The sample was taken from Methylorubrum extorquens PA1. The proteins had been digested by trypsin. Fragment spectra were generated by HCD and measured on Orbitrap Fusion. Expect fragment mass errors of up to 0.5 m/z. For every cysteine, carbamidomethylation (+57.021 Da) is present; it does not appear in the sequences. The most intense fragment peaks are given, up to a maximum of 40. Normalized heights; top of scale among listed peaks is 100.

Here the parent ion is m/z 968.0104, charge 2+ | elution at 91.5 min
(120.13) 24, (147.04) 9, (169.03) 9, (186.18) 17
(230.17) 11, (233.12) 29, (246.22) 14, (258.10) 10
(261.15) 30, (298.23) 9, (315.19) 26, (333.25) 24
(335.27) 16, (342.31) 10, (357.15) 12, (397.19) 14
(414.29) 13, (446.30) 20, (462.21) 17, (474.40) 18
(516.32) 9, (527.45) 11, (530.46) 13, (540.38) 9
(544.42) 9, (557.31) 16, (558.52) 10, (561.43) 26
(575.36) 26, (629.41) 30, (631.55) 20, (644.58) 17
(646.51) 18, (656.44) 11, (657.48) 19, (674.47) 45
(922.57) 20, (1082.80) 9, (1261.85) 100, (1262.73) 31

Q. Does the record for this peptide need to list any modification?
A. None to report.

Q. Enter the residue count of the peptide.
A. Residues: 17.

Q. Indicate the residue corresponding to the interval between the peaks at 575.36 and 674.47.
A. The match is valine (V): gap 99.11, residue mass 99.07.

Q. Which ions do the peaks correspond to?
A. 147.04 -> y1, 246.22 -> y2, 474.40 -> y4, 644.58 -> y6, 922.57 -> y8, 1261.85 -> y11, 631.55 -> y11 2+, 261.15 -> b2, 446.30 -> b4, 575.36 -> b5, 674.47 -> b6, 557.31 -> b5-H2O, 656.44 -> b6-H2O, 657.48 -> b6-NH3, 233.12 -> a2, 646.51 -> a6, 120.13 -> immonium F, 1262.73 -> y11 isotope

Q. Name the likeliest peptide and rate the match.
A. LFGQEVPEIYDGIVEVK
Estimated confidence: confident

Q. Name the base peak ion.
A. Peak at m/z 1261.85, assigned y11: the last 11 residues (PEIYDGIVEVK), charge 1+.

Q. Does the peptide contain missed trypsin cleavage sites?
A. No missed cleavages.